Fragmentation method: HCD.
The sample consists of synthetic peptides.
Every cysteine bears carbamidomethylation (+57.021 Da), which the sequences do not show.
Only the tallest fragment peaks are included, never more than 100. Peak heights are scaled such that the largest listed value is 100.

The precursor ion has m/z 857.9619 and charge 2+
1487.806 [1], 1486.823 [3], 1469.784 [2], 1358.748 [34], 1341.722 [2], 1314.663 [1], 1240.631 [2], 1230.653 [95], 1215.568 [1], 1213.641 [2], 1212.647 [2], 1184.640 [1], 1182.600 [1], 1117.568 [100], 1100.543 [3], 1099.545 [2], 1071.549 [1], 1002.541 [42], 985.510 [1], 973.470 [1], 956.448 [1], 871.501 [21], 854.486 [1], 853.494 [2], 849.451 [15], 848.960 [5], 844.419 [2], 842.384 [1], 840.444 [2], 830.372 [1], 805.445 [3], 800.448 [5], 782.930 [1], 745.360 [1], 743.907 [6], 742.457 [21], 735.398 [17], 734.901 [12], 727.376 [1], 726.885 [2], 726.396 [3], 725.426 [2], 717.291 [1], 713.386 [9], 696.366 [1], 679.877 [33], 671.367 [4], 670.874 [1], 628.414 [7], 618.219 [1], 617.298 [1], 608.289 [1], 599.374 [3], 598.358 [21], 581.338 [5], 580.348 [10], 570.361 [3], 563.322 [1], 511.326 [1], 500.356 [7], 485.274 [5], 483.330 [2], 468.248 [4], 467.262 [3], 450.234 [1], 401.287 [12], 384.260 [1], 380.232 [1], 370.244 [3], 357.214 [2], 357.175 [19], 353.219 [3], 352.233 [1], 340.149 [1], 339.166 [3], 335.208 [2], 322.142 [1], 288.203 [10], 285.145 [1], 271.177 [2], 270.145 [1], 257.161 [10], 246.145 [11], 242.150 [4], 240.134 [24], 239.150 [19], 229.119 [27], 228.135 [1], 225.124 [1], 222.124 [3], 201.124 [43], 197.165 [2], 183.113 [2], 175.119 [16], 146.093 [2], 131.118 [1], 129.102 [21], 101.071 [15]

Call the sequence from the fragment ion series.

Given a precursor m/z of 857.9619 and a charge of 2+, the neutral mass equals 1713.909 Da.

y series read C-terminus first; origin at water plus a proton (19.018):
y1 175.119: +156.101 = R
y2 288.203: +113.084 = L/I
y3 401.287: +113.084 = L/I
y4 500.356: +99.069 = V
y5 628.414: +128.058 = Q
y6 742.457: +114.043 = N
y7 871.501: +129.044 = E
y8 1002.541: +131.040 = M
y9 1117.568: +115.027 = D
y10 1230.653: +113.085 = L/I
y11 1358.748: +128.095 = K
How far from the last y ion to MH+? 356.17 = a stretch that the mass alone does not identify

b series (read from the N-terminus; start 1.007, a proton):
b2 229.119: +228.112 = maybe D + L/I, or E + V, or M + P; order not shown
b3 357.175: +128.056 = Q
b4 485.274: +128.099 = K
b5 598.358: +113.084 = L/I
b6 713.386: +115.028 = D
b7 844.419: +131.033 = M
b8 973.470: +129.051 = E
b10 1215.568: +242.098 = maybe N + Q; order not shown

Reading, N- to C-terminus: [gap 228.112]QKLDMENQVLLR (unresolved stretches are given as masses). L is written for L/I.

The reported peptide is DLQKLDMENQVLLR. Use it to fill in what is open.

- DL: calculated 228.111, observed 228.112
The peptide's calculated mass is 1713.908 Da.

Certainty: 99%
Annotation:
101.071	imm(Q)
175.119	y1
201.124	a2
228.135	int QV
229.119	b2
242.150	int LQ
257.161	int QK
271.177	y2-NH3
288.203	y2
339.166	b3-H2O
340.149	b3-NH3
357.175	b3
357.214	int KLD
370.244	int LQK
384.260	y3-NH3
401.287	y3
467.262	b4-H2O
468.248	b4-NH3
483.330	y4-NH3
485.274	b4
500.356	y4
570.361	a5
580.348	b5-H2O
598.358	b5
608.289	b10++
628.414	y5
670.874	y11-H2O++
671.367	y11-NH3++
679.877	y11++
713.386	b6
725.426	y6-NH3
734.901	y12-H2O++
735.398	y12-NH3++
742.457	y6
743.907	y12++
800.448	y13++
844.419	b7
848.960	precursor-H2O++
849.451	precursor-NH3++
853.494	y7-H2O
871.501	y7
956.448	b8-NH3
973.470	b8
985.510	y8-NH3
1002.541	y8
1100.543	y9-NH3
1117.568	y9
1212.647	y10-H2O
1213.641	y10-H2O iso1
1215.568	b10
1230.653	y10
1341.722	y11-NH3
1358.748	y11
1469.784	y12-NH3